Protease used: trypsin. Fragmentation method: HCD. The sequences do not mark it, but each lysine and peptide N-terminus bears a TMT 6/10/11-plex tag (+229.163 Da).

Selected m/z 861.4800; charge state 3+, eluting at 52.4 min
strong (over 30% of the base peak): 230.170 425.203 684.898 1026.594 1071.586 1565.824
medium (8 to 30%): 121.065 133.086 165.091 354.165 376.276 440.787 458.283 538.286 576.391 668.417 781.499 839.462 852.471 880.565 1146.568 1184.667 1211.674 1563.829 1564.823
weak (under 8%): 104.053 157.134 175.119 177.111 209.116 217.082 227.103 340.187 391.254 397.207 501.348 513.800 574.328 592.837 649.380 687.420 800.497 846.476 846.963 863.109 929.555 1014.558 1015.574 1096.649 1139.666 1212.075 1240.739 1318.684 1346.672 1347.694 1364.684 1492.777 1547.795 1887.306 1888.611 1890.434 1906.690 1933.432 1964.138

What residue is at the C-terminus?
Arginine, R.

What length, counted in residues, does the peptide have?
Peptide length = 21 residues.

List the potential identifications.
1) IDPILVTDMDTLPELLSQALR (0.90)

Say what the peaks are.
* 175.119 = y1
* 574.328 = y5
* 687.420 = y6
* 800.497 = y7
* 929.555 = y8
* 1026.594 = y9
* 513.800 = y9^2+
* 1139.666 = y10
* 1240.739 = y11
* 1014.558 = y18^2+
* 458.283 = b2
* 668.417 = b4
* 781.499 = b5
* 880.565 = b6
* 1096.649 = b8
* 340.187 = int LPE
* 104.053 = imm(M)
* 230.170 = tag ion